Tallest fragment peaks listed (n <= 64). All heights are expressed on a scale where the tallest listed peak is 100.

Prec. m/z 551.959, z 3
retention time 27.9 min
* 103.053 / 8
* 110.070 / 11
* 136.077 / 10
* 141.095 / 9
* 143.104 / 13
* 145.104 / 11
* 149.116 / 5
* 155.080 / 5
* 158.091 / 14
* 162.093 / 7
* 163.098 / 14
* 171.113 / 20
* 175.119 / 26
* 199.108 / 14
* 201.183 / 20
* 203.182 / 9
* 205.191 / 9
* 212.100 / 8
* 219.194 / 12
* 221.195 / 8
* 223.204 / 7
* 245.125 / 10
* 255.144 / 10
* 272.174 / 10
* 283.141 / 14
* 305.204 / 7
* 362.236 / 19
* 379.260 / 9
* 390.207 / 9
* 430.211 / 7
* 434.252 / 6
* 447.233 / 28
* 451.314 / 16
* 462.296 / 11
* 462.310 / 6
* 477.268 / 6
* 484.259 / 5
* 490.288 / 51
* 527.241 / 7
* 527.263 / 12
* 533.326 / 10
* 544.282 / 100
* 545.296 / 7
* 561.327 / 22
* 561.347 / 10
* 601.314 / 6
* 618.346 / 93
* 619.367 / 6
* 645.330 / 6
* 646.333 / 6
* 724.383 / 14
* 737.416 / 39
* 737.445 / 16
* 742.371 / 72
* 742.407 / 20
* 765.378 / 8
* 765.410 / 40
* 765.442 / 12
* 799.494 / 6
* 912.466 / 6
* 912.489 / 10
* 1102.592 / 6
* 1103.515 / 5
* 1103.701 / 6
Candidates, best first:
- (+304.21)-GQAGFFPTPGGASR	0.99
Mods: an iTRAQ 8-plex tag on the N-terminus
Monoisotopic mass: 1652.8578 Da
Intensity explained: 62%
Cleavages seen: 11 of 13
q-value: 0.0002
Species: Felis catus
Precursor neutral mass: 1652.855 Da
Stretches of unproven order: G11-S13
Explained peaks:
mz,ion
155.080,internal-PG
158.091,y1-NH3
171.113,internal-PT-CO
175.119,y1
199.108,internal-PT
212.100,internal-PGG
245.125,y2-NH3
283.141,internal-PGGA
362.236,b1
390.207,y4
430.211,y5-NH3
447.233,y5
462.296,a2
490.288,b2
527.263,y6-NH3
533.326,a3
544.282,y6
561.327,b3
601.314,b4-NH3
618.346,b4
645.330,y7
724.383,y8-H2O
742.371,y8
765.410,b5
912.489,b6

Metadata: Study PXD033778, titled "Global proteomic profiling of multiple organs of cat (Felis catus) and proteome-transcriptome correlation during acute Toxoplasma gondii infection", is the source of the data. Species of origin: Felis catus. Experimental condition: time: 7 days post-infection. Protein cleavage by trypsin. What were the spectra measured on? TripleTOF 5600.